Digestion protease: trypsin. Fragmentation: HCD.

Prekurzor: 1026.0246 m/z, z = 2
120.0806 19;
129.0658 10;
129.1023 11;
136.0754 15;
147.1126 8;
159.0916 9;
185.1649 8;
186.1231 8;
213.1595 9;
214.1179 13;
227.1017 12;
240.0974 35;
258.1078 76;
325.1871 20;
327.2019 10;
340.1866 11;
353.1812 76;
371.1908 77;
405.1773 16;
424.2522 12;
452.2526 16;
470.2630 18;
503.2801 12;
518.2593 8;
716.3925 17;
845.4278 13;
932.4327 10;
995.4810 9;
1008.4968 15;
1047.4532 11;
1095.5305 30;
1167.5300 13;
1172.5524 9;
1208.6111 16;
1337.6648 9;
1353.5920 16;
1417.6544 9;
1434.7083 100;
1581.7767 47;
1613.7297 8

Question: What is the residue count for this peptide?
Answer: A total of 17 residues.

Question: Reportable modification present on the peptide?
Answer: None.

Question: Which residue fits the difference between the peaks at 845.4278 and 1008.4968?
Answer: The separation is 163.0690, consistent with tyrosine (Y) at residue mass 163.0633.

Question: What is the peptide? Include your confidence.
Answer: EQLVFPEISYENVDQIK
Assignment confidence: high, 99%

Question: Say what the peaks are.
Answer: 120.0806 (imm F) | 129.1023 (y1-H2O) | 136.0754 (imm Y) | 147.1126 (y1) | 185.1649 (internal LV-CO) | 186.1231 (internal NV-CO) | 213.1595 (internal LV) | 214.1179 (internal NV) | 227.1017 (internal PE) | 240.0974 (b2-H2O) | 258.1078 (b2) | 340.1866 (internal PEI) | 353.1812 (b3-H2O) | 371.1908 (b3) | 452.2526 (b4-H2O) | 470.2630 (b4) | 503.2801 (y4) | 716.3925 (y6) | 845.4278 (y7) | 1008.4968 (y8) | 1095.5305 (y9) | 1208.6111 (y10) | 1337.6648 (y11) | 1434.7083 (y12) | 1581.7767 (y13)

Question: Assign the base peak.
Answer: The identity of the m/z 1434.7083 peak is y12: the last 12 residues (PEISYENVDQIK), charge 1+.